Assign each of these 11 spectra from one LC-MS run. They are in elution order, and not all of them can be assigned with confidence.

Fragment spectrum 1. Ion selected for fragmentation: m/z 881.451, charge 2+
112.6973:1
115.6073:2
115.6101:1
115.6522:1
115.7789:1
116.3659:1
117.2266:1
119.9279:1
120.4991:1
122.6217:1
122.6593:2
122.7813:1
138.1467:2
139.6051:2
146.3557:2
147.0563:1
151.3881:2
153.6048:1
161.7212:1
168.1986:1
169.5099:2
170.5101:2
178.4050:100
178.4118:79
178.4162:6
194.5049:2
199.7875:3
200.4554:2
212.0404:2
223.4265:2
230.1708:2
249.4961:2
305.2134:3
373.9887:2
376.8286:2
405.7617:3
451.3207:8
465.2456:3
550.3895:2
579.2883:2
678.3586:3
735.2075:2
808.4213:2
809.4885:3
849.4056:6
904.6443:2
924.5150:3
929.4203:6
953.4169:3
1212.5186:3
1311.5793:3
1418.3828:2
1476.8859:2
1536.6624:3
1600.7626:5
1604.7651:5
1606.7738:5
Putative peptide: (tmtpro)-C(cam)NVC(cam)DC(cam)VVK(tmtpro)
Reliability: probable
Other candidates: none
Chemical formula: C60[13C]14H126N16[15N]4O22S3 | Observed mass: 1760.887 Da | Order taken from the database: C6-V7
Matched peaks: 451.32 [y1]; 550.39 [y2]; 809.49 [y4]; 924.52 [y5]; 465.25 [b1]; 579.29 [b2]; 678.36 [b3]; 953.42 [b5]; 1212.52 [b7]; 1311.58 [b8]; 305.21 [intact tag]

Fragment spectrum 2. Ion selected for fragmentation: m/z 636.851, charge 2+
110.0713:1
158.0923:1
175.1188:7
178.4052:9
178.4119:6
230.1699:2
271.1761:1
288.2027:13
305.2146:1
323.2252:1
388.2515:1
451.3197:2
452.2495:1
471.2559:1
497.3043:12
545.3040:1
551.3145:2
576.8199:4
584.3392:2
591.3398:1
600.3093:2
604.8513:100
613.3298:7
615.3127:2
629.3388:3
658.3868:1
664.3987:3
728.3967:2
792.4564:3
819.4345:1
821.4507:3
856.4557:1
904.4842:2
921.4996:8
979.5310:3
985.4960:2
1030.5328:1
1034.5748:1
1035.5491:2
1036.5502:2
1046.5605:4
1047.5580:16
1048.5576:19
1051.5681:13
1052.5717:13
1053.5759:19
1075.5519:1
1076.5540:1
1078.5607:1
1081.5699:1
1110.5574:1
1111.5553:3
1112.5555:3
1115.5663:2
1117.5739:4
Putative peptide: (tmtpro)-M(ox)YIQELR
Reliability: probable
Other candidates: none
Chemical formula: C50[13C]7H94N12[15N]2O16S | Observed mass: 1271.687 Da | Order taken from the database: none
Matched peaks: 175.12 [y1]; 288.20 [y2]; 545.30 [y4]; 658.39 [y5]; 821.45 [y6]; 452.25 [b1]; 615.31 [b2]; 728.40 [b3]; 856.46 [b4]; 985.50 [b5]; 158.09 [y1-NH3]; 271.18 [y2-NH3]; 551.31 [b2-CH4SO]; 664.40 [b3-CH4SO]; 792.46 [b4-CH4SO]; 921.50 [b5-CH4SO]; 604.85 [prec-CH4SO 2+]; 305.21 [intact tag]

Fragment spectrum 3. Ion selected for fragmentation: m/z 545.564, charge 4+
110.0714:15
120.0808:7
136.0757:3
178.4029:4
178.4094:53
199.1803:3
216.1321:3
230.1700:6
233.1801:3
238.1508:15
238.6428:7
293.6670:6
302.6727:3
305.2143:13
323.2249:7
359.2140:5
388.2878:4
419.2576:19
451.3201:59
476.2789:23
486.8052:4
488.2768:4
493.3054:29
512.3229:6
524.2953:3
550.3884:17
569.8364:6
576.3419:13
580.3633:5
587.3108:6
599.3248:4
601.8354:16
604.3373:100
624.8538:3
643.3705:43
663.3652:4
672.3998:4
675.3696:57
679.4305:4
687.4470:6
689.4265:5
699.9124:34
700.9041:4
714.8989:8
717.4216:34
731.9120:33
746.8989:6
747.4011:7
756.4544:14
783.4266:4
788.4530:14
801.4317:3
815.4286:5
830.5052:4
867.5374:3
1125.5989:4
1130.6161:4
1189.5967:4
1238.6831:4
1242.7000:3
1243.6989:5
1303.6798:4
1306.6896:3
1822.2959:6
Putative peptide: (tmtpro)-NGQLLFDRPM(ox)HVK(tmtpro)
Reliability: secure
Other candidates: none
Chemical formula: C85[13C]14H161N23[15N]4O25S | Observed mass: 2178.227 Da | Order taken from the database: D7-R8, P9-M10
Matched peaks: 451.32 [y1]; 550.39 [y2]; 687.45 [y3]; 601.84 [y7 2+]; 675.37 [y8 2+]; 731.91 [y9 2+]; 488.28 [y9 3+]; 788.45 [y10 2+]; 419.26 [b1]; 476.28 [b2]; 604.34 [b3]; 717.42 [b4]; 830.51 [b5]; 624.85 [b8 2+]; 746.90 [b10 2+]; 815.43 [b11 2+]; 867.54 [y5-CH4SO]; 569.84 [y7-CH4SO 2+]; 643.37 [y8-CH4SO 2+]; 699.91 [y9-CH4SO 2+]; 756.45 [y10-CH4SO 2+]; 587.31 [b3-NH3]; 576.34 [a3]; 689.43 [a4]; 110.07 [imm. H]; 120.08 [imm. F]; 305.21 [intact tag]; 747.40 [b10 2+ M+1]

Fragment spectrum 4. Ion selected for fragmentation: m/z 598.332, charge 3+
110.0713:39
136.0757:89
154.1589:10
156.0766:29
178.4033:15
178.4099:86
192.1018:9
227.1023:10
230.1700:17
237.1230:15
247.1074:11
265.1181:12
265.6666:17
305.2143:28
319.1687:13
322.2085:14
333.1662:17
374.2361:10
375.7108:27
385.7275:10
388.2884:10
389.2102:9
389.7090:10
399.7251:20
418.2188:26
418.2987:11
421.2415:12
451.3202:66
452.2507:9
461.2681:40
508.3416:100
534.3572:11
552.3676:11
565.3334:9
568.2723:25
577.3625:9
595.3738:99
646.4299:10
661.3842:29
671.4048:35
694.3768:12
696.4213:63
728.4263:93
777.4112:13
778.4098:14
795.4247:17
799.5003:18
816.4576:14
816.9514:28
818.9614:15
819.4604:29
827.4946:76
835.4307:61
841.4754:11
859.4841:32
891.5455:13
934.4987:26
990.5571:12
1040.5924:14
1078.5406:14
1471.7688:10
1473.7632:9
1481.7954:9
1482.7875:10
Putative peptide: (tmtpro)-C(cam)SP(ox)IGVYTSGK(tmtpro)
Reliability: outside chance
Other candidates: none
Observed mass: 1791.974 Da
Matched peaks: 451.32 [y1]; 508.34 [y2]; 595.37 [y3]; 696.42 [y4]; 859.48 [y5]; 778.41 [b4]; 835.43 [b5]; 934.50 [b6]; 577.36 [y3-H2O]; 841.48 [y5-H2O]; 421.24 [y5-H2O 2+]; 136.08 [imm. Y]; 305.21 [intact tag]

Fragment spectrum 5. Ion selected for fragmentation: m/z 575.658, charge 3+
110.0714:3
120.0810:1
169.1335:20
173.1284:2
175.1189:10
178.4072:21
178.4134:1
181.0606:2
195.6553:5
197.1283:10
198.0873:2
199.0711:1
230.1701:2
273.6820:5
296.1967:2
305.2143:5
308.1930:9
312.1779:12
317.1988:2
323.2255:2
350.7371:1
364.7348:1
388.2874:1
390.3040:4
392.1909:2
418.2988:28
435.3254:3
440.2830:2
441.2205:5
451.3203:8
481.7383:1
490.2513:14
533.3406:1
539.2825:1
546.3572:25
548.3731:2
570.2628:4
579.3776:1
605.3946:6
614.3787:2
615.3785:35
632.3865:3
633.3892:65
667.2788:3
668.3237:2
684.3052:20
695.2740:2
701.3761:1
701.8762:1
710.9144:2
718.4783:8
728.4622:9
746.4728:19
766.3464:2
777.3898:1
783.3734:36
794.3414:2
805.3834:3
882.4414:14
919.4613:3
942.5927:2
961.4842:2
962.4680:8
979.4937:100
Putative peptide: (tmtpro)-IQSIPVVNEEHR
Reliability: secure
Other candidates: none
Chemical formula: C69[13C]7H126N20[15N]2O23 | Observed mass: 1723.952 Da | Order taken from the database: none
Matched peaks: 175.12 [y1]; 312.18 [y2]; 441.22 [y3]; 570.26 [y4]; 684.31 [y5]; 783.37 [y6]; 392.19 [y6 2+]; 882.44 [y7]; 979.49 [y8]; 490.25 [y8 2+]; 418.30 [b1]; 546.36 [b2]; 633.39 [b3]; 746.47 [b4]; 942.59 [b6]; 667.28 [y5-NH3]; 766.35 [y6-NH3]; 961.48 [y8-H2O]; 962.47 [y8-NH3]; 481.74 [y8-NH3 2+]; 615.38 [b3-H2O]; 728.46 [b4-H2O]; 390.30 [a1]; 605.39 [a3]; 718.48 [a4]; 169.13 [internal PV-CO]; 197.13 [internal PV]; 296.20 [internal PVV]; 539.28 [internal PVVNE]; 668.32 [internal PVVNEE]; 110.07 [imm. H]; 305.21 [intact tag]

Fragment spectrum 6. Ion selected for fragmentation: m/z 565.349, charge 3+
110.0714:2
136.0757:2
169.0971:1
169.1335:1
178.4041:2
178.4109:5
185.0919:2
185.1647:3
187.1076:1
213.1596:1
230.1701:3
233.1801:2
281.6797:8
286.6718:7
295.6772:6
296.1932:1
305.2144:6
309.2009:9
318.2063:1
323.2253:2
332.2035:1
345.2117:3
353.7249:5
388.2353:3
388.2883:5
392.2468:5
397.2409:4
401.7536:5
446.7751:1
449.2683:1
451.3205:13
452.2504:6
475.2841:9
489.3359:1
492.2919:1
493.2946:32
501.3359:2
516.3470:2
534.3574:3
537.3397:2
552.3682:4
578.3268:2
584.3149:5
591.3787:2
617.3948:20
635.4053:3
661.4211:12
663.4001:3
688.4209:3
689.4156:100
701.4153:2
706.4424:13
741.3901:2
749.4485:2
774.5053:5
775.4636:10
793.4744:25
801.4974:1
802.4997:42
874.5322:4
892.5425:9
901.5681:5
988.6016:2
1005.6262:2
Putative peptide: (tmtpro)-STPVIVSAT(-h2o)TK(tmtpro)
Reliability: favoured
Other candidates: (tmtpro)-STPVIVSATT(-h2o)K(tmtpro) (outside chance)
Same sequence; the site is what is uncertain.
Observed mass: 1693.025 Da
Matched peaks, taking the likeliest candidate: 451.32 [y1]; 552.37 [y2]; 635.41 [y3]; 318.21 [y3 2+]; 706.44 [y4]; 353.72 [y4 2+]; 793.47 [y5]; 397.24 [y5 2+]; 892.54 [y6]; 446.78 [y6 2+]; 1005.63 [y7]; 392.25 [b1]; 493.29 [b2]; 689.42 [b4]; 802.50 [b5]; 901.57 [b6]; 988.60 [b7]; 534.36 [y2-H2O]; 617.39 [y3-H2O]; 309.20 [y3-H2O 2+]; 345.21 [y4-NH3 2+]; 775.46 [y5-H2O]; 388.24 [y5-H2O 2+]; 874.53 [y6-H2O]; 475.28 [b2-H2O]; 661.42 [a4]; 774.51 [a5]; 169.10 [internal VS-H2O]; 185.09 [internal T(-h2o)T]; 185.16 [internal VI-CO]; 187.11 [internal VS]; 213.16 [internal VI]; 305.21 [intact tag]

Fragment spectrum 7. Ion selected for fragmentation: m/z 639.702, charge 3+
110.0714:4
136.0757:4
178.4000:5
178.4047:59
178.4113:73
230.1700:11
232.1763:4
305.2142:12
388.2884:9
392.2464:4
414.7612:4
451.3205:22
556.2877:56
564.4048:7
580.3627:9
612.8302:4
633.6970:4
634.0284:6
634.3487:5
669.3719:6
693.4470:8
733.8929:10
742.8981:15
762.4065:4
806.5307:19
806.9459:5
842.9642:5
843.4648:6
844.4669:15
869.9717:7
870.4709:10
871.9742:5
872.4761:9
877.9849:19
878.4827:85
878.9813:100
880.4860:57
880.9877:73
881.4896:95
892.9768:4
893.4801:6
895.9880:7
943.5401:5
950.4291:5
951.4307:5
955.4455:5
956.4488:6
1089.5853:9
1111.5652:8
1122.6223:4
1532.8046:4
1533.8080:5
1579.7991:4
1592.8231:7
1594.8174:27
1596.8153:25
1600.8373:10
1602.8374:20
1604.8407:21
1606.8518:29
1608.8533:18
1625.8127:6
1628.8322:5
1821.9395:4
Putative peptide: (tmtpro)-SNQQLVDIIEK(tmtpro) with a sodium ion in place of a proton (+21.982 Da) (unlocalised)
Reliability: uncertain
Other candidates: none
Observed mass: 1916.084 Da
Matched peaks: 451.32 [y1]; 580.36 [y2]; 693.45 [y3]; 806.53 [y4]; 943.54 [y5]; 392.25 [b1]; 634.35 [b3]; 762.41 [b4]; 1111.57 [b7]; 633.70 [prec-H2O 3+]; 634.03 [prec-NH3 3+]; 305.21 [intact tag]

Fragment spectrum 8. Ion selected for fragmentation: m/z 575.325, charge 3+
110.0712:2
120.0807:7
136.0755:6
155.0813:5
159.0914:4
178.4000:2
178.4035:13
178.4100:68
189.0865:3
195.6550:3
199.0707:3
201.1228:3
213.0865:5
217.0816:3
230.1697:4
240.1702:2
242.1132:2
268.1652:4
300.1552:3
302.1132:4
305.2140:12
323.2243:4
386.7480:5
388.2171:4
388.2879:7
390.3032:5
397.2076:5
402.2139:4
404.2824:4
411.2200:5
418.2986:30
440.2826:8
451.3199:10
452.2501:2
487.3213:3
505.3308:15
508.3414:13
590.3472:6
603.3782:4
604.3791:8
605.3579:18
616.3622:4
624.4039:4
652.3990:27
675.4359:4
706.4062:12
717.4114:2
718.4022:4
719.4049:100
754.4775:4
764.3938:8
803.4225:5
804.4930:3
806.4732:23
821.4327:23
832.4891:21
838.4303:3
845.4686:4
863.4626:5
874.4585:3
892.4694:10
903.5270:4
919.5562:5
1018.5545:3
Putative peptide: (tmtpro)-IWDLADTD(-h2o)GK(tmtpro)
Reliability: probable
Other candidates: none
Chemical formula: C66[13C]14H124N14[15N]4O23 | Observed mass: 1722.953 Da | Order taken from the database: none
Matched peaks: 451.32 [y1]; 508.34 [y2]; 605.36 [y3]; 706.41 [y4]; 821.43 [y5]; 411.22 [y5 2+]; 892.47 [y6]; 418.30 [b1]; 604.38 [b2]; 719.40 [b3]; 832.49 [b4]; 903.53 [b5]; 1018.55 [b6]; 803.42 [y5-H2O]; 402.21 [y5-H2O 2+]; 874.46 [y6-H2O]; 390.30 [a1]; 804.49 [a4]; 189.09 [internal DT-CO]; 199.07 [internal TD(-h2o)]; 217.08 [internal DT]; 300.16 [internal DLA]; 302.11 [internal WD]; 159.09 [imm. W]; 305.21 [intact tag]

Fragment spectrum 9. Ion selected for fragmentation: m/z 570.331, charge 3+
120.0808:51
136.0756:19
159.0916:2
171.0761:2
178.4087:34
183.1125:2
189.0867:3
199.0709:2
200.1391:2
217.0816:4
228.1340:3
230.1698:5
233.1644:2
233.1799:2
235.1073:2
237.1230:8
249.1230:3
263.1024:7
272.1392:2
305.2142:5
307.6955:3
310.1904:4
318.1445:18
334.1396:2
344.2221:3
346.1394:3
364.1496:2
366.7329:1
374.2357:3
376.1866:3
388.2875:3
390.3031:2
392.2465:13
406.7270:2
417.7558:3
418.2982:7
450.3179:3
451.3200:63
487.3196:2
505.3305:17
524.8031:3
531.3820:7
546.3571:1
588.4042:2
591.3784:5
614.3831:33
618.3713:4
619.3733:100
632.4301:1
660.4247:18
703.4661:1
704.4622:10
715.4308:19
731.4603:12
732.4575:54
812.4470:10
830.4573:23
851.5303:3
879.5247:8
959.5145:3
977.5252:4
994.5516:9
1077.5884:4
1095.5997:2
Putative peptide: (tmtpro)-SLNLFDTYK(tmtpro)
Reliability: secure
Other candidates: none
Chemical formula: C67[13C]14H127N13[15N]4O22 | Observed mass: 1707.971 Da | Order taken from the database: none
Matched peaks: 451.32 [y1]; 614.38 [y2]; 307.70 [y2 2+]; 715.43 [y3]; 830.46 [y4]; 977.53 [y5]; 392.25 [b1]; 505.33 [b2]; 619.37 [b3]; 732.46 [b4]; 879.52 [b5]; 994.55 [b6]; 1095.60 [b7]; 812.45 [y4-H2O]; 406.73 [y4-H2O 2+]; 959.51 [y5-H2O]; 487.32 [b2-H2O]; 1077.59 [b7-H2O]; 591.38 [a3]; 704.46 [a4]; 851.53 [a5]; 189.09 [internal DT-CO]; 199.07 [internal DT-H2O]; 200.14 [internal LN-CO]; 217.08 [internal DT]; 228.13 [internal LN]; 235.11 [internal FD-CO]; 263.10 [internal FD]; 346.14 [internal FDT-H2O]; 364.15 [internal FDT]; 376.19 [internal LFD]; 120.08 [imm. F]; 136.08 [imm. Y]; 305.21 [intact tag]

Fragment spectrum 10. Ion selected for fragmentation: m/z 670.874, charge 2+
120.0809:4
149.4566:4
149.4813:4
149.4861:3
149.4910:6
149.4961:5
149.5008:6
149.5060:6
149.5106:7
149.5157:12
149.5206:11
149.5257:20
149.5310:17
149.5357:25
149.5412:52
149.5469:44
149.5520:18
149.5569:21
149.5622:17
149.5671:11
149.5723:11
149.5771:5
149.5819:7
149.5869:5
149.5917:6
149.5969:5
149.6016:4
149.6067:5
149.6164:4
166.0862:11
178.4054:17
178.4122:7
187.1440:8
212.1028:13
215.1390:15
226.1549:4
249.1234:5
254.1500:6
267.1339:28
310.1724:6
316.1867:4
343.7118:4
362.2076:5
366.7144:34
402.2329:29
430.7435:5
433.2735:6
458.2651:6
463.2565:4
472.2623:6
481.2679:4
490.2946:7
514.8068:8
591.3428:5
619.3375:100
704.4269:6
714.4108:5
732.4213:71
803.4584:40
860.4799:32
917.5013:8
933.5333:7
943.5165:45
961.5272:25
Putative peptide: (tmtpro)-GAGELAGTLTF
Reliability: secure
Other candidates: none
Chemical formula: C54[13C]7H98N12[15N]2O19 | Observed mass: 1339.733 Da | Order taken from the database: G1-A2
Matched peaks: 166.09 [y1]; 267.13 [y2]; 481.27 [y4]; 433.27 [b2]; 490.29 [b3]; 619.34 [b4]; 732.42 [b5]; 803.46 [b6]; 860.48 [b7]; 961.53 [b8]; 249.12 [y2-H2O]; 362.21 [y3-H2O]; 463.26 [y4-H2O]; 714.41 [b5-H2O]; 943.52 [b8-H2O]; 591.34 [a4]; 704.43 [a5]; 933.53 [a8]; 187.14 [internal TL-CO]; 215.14 [internal TL]; 316.19 [internal TLT]; 120.08 [imm. F]

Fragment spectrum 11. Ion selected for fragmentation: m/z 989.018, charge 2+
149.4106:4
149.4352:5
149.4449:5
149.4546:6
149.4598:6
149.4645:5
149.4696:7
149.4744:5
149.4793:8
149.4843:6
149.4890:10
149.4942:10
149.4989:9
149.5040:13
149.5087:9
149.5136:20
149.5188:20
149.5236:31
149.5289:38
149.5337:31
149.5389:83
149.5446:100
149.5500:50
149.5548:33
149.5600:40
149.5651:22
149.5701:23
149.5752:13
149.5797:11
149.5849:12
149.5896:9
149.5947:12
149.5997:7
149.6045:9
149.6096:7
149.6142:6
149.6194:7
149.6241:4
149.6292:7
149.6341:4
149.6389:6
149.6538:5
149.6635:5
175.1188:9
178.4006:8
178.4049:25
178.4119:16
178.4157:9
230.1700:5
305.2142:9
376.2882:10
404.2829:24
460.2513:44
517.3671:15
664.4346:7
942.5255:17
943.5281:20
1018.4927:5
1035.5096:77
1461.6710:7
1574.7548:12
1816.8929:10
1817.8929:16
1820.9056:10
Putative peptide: (tmtpro)-VLFYDPYLSDGVER
Reliability: favoured
Other candidates: none
Observed mass: 1976.021 Da
Matched peaks: 175.12 [y1]; 460.25 [y4]; 1035.51 [y9]; 404.28 [b1]; 517.37 [b2]; 664.43 [b3]; 942.53 [b5]; 1018.49 [y9-NH3]; 376.29 [a1]; 305.21 [intact tag]; 943.53 [b5 M+1]

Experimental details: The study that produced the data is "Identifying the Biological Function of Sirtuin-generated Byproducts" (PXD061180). The sample was obtained from Homo sapiens. Recorded for this sample: strain: HCT116; material: cell lysate; extract: soluble fraction after 48-58 °C heat gradient; multiplexed treatments: water control, O-acetyl-ADP-ribose, ADP-ribose, nicotinamide, NAD, AMP (1 mM each). Digest: trypsin. Instrument: Orbitrap Fusion Lumos, HCD.